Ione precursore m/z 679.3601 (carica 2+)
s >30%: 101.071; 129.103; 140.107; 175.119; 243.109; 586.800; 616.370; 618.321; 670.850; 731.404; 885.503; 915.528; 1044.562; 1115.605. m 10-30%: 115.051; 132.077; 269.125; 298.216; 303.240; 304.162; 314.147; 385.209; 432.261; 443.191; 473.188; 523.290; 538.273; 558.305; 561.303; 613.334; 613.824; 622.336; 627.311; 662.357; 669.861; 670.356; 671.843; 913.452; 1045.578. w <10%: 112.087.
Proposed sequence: GGQAEK(+56.03)LGEKER
Match probability: 0.90
Modifications: propionylation on K6 | Molecular formula: C56H96N18O21 | Calculated mass: 1356.6997 Da | Source protein: Phenylalanine--tRNA ligase alpha subunit (FARSA, Q9Y285)
Assigned peaks:
ion	m/z
immonium Q	101.07
immonium R-NH3	112.09
b2+	115.05
y1+	175.12
b3+	243.11
K(+56.03)L internal	298.22
y2+	304.16
b4+	314.15
AEK(+56.03) internal	385.21
y3+	432.26
b5+	443.19
y9++	558.31
y4+	561.30
y10-H2O++	613.33
y10-NH3++	613.82
y5+	618.32
y10++	622.34
b6+	627.31
p-H2O++	670.36
p-NH3++	670.85
y6+	731.40
y7+	915.53
y8+	1044.56
y9+	1115.61

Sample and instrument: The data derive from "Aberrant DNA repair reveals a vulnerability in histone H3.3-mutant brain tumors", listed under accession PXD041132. The biological source of the sample is Homo sapiens. Sample conditions: strain: U2OS; material: cells (histone gel bands from total extract). Digested with trypsin. Recorded with HCD fragmentation (instrument: Q Exactive HF).